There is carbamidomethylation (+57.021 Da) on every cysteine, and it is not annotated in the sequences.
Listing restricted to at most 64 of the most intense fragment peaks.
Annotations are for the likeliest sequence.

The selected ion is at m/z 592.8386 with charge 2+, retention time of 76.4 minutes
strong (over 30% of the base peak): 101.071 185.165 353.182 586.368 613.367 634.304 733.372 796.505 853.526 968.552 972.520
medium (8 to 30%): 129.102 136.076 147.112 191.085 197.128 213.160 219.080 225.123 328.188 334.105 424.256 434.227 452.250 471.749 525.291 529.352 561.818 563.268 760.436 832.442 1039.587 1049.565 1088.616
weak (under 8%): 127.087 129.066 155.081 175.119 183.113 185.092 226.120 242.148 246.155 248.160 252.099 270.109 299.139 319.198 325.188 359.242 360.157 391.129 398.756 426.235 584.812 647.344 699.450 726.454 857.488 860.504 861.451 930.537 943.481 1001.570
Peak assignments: {"imm Q": 101.07, "y1-H2O": 129.10, "y1": 147.11, "a2": 185.17, "b2": 213.16, "b3": 328.19, "y5": 613.37, "y6": 726.45, "y7": 857.49, "y8": 972.52}
Likeliest peptide: VIDMLPQLQK - 90%
Calculated mass: 1183.6635 Da; Precursor error: -0.7 ppm; Intensity explained: 18%; Backbone bonds with an ion: 5 of 9; Measured neutral mass: 1183.663 Da; Residues whose order the peaks leave open: V1-I2, P6-Q9
Likely also present: M[Oxidation]ADGPLGGLLAR, charge 2, m/z 593.82; its peaks: y1 175.12, b2 219.08, y2 246.16, b3 334.11, y3 359.24, b4 391.13, y6 586.37, y7 699.45, y8 796.51, y9 853.53, y10 968.55, y11 1039.59

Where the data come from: Protease for the digest: trypsin. The fragmentation method was HCD, and the measurements were made on Orbitrap Exploris 480.